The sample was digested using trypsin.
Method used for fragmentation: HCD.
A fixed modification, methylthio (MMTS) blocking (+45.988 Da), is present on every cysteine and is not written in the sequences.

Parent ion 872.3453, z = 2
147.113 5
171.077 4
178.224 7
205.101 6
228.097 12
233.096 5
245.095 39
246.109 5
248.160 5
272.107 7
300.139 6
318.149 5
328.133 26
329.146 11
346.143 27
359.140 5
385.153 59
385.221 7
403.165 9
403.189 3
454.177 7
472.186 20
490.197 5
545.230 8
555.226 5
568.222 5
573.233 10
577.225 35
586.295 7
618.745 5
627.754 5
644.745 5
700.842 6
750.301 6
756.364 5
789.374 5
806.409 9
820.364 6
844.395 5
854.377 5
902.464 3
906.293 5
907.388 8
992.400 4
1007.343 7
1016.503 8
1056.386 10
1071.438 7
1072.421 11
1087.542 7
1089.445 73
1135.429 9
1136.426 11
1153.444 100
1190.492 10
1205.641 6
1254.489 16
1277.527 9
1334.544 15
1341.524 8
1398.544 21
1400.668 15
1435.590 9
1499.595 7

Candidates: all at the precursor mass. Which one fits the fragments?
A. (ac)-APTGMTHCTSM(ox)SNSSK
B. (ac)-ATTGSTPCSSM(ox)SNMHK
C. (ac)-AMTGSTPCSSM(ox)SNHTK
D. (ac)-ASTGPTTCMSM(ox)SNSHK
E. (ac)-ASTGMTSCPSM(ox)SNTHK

(ac)-AMTGSTPCSSM(ox)SNHTK, candidate C. Counting the matched b and y ions gives 1 for A, 1 for B, 19 for C, 2 for D and 9 for E.

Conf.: 99%
Fragment assignments:
147.113	y1
248.160	y2
385.221	y3
586.295	y5
820.364	y7
907.388	y8
1056.386	y9
1153.444	y10
577.225	y10^2+
1254.489	y11
627.754	y11^2+
1341.524	y12
1398.544	y13
1499.595	y14
750.301	y14^2+
245.095	b2
346.143	b3
403.165	b4
490.197	b5
756.364	y7-64
1089.445	y10-64
1135.429	y10-18
1136.426	y10-17
545.230	y10-64^2+
568.222	y10-18^2+
1190.492	y11-64
618.745	y11-18^2+
1277.527	y12-64
1334.544	y13-64
1435.590	y14-64
328.133	b3-18
385.153	b4-18
472.186	b5-18
573.233	b6-18
318.149	a3
205.101	internal-MT-28
228.097	internal-TGS-18
233.096	internal-MT
246.109	internal-TGS
Another precursor seems to contribute: ENTPSEANLQEEEVR, charge 2, m/z 872.90; its peaks: y6 789.374, y7 902.464, y8 1016.503, y9 1087.542, y12 1400.668